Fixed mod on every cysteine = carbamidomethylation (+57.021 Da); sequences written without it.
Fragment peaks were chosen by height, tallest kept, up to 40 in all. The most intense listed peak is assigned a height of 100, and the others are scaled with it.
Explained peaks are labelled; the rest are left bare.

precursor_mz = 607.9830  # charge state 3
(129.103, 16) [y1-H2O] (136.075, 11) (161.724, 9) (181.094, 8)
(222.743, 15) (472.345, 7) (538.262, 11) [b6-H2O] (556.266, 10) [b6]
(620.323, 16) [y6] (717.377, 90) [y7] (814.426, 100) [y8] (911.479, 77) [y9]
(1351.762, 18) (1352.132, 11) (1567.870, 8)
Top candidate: APTASQLQNPPPPTSSTK
Conf.: 90%
Modifications: none
Intensity explained: 79%
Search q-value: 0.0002
Source protein: Sphingolipid long chain base-responsive protein LSP1 (BJF96_g4324, A0A2J8EMD4)
Taxon: Verticillium dahliae
Neutral mass: 1820.927 Da
Stretches of unproven order: A1-Q6, L7-N9, P13-K18

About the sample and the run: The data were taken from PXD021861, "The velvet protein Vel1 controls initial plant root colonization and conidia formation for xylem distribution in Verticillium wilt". The sample analysed here came from Verticillium dahliae JR2. Recorded for this sample: strain: JR2; material: mycelium; medium: potato dextrose medium; time: 72 h growth; extract: GFP-Trap affinity pull-down. The digestion used trypsin. Acquired on Q Exactive HF. Charge deconvolution was applied to those fragments whose charge was readable.